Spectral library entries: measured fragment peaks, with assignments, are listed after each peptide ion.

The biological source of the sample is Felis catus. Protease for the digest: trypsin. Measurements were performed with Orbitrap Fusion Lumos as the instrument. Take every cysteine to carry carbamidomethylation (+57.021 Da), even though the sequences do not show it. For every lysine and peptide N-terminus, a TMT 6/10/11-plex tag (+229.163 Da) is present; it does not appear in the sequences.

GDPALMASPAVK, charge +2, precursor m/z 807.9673
110.071:8
120.081:5
132.960:6
136.075:10
155.081:8
157.152:6
165.449:6
171.957:6
175.119:7
199.180:10
230.113:16
230.169:51 (whole tag)
302.150:10
376.275:47 (y1)
402.218:73 (b2)
412.217:6
442.621:6
542.313:10 (a4)
570.307:14 (b4)
575.870:6
643.433:35 (y4)
655.398:9 (a5)
662.786:9
683.392:19 (b5)
694.788:8
744.444:100
775.897:8
801.501:13 (y6)
814.432:8 (b6)
834.694:7
876.409:7
932.541:11 (y7)
972.495:16 (b8)
1028.345:8
1045.622:9 (y8)
1213.715:29 (y10)
1248.011:7
1368.962:8
1458.810:11
1459.801:12
Estimated confidence: confident, 99%

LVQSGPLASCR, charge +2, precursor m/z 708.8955
110.071:8
175.118:30 (y1)
178.238:22
230.169:92 (whole tag)
248.069:11 (int. SC)
315.258:51 (a1)
318.122:12 (y2-NH3)
343.253:76 (b1)
348.716:13
376.276:15
405.154:10 (y3-NH3)
442.321:38 (b2)
558.339:8
570.380:36 (b3)
657.411:21 (b4)
663.389:8
666.400:9
676.902:39
686.396:9
687.886:9
699.887:23 (parent-H2O^2)
703.356:13 (y6)
714.433:50 (b5)
760.376:22 (y7)
775.391:19
847.408:32 (y8)
896.579:9 (a7)
924.568:28 (b7)
958.440:14 (y9-NH3)
975.465:51 (y9)
995.605:27 (b8)
1074.531:77 (y10)
1082.636:12 (b9)
1153.588:8
1187.619:26
1242.650:13
1244.651:11
1258.654:53
1259.653:100
1262.660:40
Estimated confidence: confident, 99%

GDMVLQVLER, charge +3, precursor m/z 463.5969
101.071:17 (imm(Q))
110.071:8
120.081:8
175.119:25 (y1)
178.237:24
230.170:18 (whole tag)
242.150:9 (int. LQ)
248.181:11
269.124:8
287.135:11 (y2-NH3)
304.161:9 (y2)
308.169:14
313.684:7 (y5-H2O^2)
365.239:9
368.535:8
376.276:11
377.239:9
393.233:12
400.220:7 (y3-NH3)
400.276:7
402.219:83 (b2)
416.234:9
417.246:29 (y3)
436.276:13
487.271:36
504.299:12
505.265:15 (a3)
516.314:43 (y4)
533.260:100 (b3)
604.333:31 (a4)
615.330:34
626.361:7 (y5-H2O)
627.348:19 (y5-NH3)
632.328:92 (b4)
644.372:42 (y5)
671.393:12
715.392:8
743.389:37
745.414:13 (b5)
757.456:22 (y6)
Estimated confidence: confident, 99%

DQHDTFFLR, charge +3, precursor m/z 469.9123
110.071:100 (imm(H))
120.080:53 (imm(F))
136.075:13
148.219:9
148.227:15
148.246:27
148.254:17
175.118:40 (y1)
215.138:11
221.103:12
230.169:46 (whole tag)
233.164:9
237.167:8
245.181:11
253.092:10 (int. HD)
271.175:12 (y2-NH3)
273.212:15
283.150:12
291.662:37
305.661:11 (b3^2)
340.717:11
345.196:64 (b1)
346.140:9
358.228:12
362.223:9
363.174:35 (b4^2)
376.275:57
399.299:11
427.293:16
435.269:8 (y3)
444.301:9
445.261:23 (a2)
473.254:62 (b2)
543.369:17
563.301:12
582.336:13 (y4)
600.354:17
644.380:15
683.385:38 (y5)
798.413:29 (y6)
Estimated confidence: confident, 99%

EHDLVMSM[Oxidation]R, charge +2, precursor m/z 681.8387
110.071:2 (imm(H))
158.136:2
175.118:5 (y1)
230.170:5 (whole tag)
248.179:2
287.336:1
306.153:2
328.160:2
331.217:3 (a1)
348.698:1
359.212:5 (b1)
362.693:4 (b4^2)
412.229:3 (b5^2)
459.202:1
468.277:2 (a2)
476.222:1
496.272:2 (b2)
534.910:2
611.298:13 (b3)
638.326:1
640.835:5
641.326:2
649.839:100 (parent-CH4SO^2)
674.329:2
688.380:8 (y6-CH4SO)
724.381:5 (b4)
752.378:2 (y6)
795.455:2 (a5)
803.406:4 (y7-CH4SO)
823.448:6 (b5)
940.466:5 (y8-CH4SO)
954.491:5 (b6)
1023.511:1 (b7-H2O)
1069.507:2
1123.533:1
1141.541:14
1144.550:9
1185.572:2
1205.533:2
1206.541:2
Estimated confidence: confident, 98%